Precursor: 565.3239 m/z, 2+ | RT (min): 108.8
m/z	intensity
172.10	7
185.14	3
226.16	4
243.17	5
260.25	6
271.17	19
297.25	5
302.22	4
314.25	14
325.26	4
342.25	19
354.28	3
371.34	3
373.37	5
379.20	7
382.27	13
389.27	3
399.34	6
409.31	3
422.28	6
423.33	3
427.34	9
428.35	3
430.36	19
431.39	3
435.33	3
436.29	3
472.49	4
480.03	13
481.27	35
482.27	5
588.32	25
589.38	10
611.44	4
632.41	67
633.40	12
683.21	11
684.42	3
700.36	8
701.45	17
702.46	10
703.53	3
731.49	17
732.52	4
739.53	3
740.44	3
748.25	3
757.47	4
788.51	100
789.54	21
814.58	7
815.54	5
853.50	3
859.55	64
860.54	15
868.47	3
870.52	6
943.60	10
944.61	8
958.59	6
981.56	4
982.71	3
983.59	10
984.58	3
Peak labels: 172.10 b2 | 260.25 y2 | 271.17 b3 | 314.25 a4 | 325.26 b4-17 | 342.25 b4 | 373.37 y3 | 382.27 b5-17 | 399.34 b5 | 430.36 y4 | 431.39 y4 iso1 | 480.03 y10^2 | 481.27 b6-17 | 482.27 b6-17 iso1 | 632.41 y6 | 633.40 y6 iso1 | 700.36 b8 | 731.49 y7 | 732.52 y7 iso1 | 757.47 b9 | 788.51 y8 | 789.54 y8 iso1 | 853.50 b10-17 | 859.55 y9 | 860.54 y9 iso1 | 870.52 b10 | 958.59 y10 | 983.59 b11 | 984.58 b11 iso1
Possible peptides:
1. GNVAGVAMGLIK: 99%
Modified residues: none | Elemental formula: C49H88N14O14S | Error: +0.6 ppm | Cleavages seen: 9 of 11 | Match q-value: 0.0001 | Source protein: Polyribonucleotide nucleotidyltransferase (pnp, Q6MMS2) | Location: 462-473 | Measured neutral mass: 1128.633 Da

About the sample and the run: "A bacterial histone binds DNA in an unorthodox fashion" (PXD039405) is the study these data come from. Sample details: organism: Bdellovibrio bacteriovorus; material: cells; extract: sucrose gradient top fraction (soluble cytosolic proteins); method: LTQ Orbitrap Velos, CID, 120 min stepped gradient. The sample was digested using trypsin. Note that fragmentation was by CID. Fragment m/z values are accurate only to about 0.5.